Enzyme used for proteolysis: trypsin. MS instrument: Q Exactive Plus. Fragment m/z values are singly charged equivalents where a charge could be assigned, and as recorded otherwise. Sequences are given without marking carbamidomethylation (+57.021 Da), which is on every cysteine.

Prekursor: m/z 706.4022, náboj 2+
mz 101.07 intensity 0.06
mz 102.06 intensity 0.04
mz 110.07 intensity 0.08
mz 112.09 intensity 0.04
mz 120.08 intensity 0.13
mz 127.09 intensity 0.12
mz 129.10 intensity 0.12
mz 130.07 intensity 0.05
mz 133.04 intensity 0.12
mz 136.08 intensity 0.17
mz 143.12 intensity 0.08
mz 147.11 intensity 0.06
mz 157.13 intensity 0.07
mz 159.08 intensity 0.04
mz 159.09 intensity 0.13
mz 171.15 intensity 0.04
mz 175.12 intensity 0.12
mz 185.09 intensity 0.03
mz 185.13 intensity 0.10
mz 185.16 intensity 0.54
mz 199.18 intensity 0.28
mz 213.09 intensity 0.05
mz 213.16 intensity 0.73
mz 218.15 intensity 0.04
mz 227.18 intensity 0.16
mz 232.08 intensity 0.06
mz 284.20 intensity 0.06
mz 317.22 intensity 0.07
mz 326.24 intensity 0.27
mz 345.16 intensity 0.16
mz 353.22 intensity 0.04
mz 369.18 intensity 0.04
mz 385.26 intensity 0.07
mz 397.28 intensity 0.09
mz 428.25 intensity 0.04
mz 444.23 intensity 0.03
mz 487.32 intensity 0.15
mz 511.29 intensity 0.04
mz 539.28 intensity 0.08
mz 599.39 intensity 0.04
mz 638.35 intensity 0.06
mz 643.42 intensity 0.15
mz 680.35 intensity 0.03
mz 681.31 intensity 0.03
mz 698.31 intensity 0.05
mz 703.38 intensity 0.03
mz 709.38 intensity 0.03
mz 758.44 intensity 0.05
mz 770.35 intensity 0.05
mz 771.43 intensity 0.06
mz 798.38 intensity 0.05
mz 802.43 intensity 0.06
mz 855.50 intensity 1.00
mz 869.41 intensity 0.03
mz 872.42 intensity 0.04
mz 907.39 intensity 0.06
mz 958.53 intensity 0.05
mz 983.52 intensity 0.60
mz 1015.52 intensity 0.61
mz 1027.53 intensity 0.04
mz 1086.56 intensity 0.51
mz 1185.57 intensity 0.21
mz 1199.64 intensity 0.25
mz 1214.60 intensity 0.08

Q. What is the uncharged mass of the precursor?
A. Computed: 1410.790 Da. Method: (m/z − 1.00728) × 2.

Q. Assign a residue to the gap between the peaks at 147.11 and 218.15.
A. That is a gap of 71.04, so it matches alanine (A) (residue mass 71.04).

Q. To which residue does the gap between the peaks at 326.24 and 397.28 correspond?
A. For a gap of 71.04, the match is alanine (A), with residue mass 71.04.

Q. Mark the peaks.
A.
147.11 y1 +K
218.15 y2 +A
317.22 y3 +V
487.32 y5 +GI
643.42 y7 +GV
758.44 y8 +D
855.50 y9 +P
428.25 y9²⁺
1015.52 y10 +C
1086.56 y11 +A
1199.64 y12 +I
213.16 b2 +LV
326.24 b3 +I
397.28 b4 +A
129.10 y1-H2O
185.16 a2
157.13 int(IA-CO)
185.09 int(PD-CO)
185.13 int(IA)
213.09 int(PD)
232.08 int(AC)
284.20 int(VIA)
345.16 int(IAC)
369.18 int(PDGV)
444.23 int(VIAC)
539.28 int(PDGVGI)
133.04 Imm-C(cam)

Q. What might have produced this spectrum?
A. {"LVIACPDGVGIVAK": "99%"}

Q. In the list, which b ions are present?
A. b2, b3 and b4.